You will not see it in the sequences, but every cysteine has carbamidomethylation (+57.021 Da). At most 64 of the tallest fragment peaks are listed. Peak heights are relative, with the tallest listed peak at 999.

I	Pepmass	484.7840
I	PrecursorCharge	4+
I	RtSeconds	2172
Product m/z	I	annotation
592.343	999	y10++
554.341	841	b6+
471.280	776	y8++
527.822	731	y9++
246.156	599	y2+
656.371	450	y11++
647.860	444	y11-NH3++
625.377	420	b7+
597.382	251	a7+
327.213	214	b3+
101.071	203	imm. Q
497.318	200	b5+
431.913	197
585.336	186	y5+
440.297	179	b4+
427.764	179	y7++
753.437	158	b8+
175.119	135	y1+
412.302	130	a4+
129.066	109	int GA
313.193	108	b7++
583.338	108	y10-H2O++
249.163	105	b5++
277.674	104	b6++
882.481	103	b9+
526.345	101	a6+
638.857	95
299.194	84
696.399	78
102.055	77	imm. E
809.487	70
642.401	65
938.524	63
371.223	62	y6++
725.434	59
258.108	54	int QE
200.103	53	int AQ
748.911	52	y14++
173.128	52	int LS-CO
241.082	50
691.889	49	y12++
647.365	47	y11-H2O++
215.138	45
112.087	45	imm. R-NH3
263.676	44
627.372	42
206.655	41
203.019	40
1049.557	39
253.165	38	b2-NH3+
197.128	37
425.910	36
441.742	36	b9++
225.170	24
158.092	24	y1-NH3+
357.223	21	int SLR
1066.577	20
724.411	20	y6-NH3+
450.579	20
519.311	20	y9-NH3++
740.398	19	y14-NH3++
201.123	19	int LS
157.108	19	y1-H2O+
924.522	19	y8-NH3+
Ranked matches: {"RLGIGGAQELSLRPLEAR": 0.99}
Mods: none | Chemical formula: C83H146N28O25 | Monoisotopic mass: 1935.1014 Da | Cleavages seen: 13 of 17 | Protein: Phostensin (PPP1R18, Q6NYC8) | Location: 153-170 | Observed mass: 1935.107 Da | Stretches of unproven order: R1-G3, P14-E16

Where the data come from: Sampled organism(s): Homo sapiens. Experimental condition: strain: HUVEC; material: endothelial cell lysate immunoprecipitate; genotype: p130Cas 15F mutant overexpression; treatment: VEGF; time: 10 min; extract: p130Cas IP; method: nanoLC-MS/MS Q Exactive, label-free DDA. Protease: trypsin. Fragmentation mode: HCD.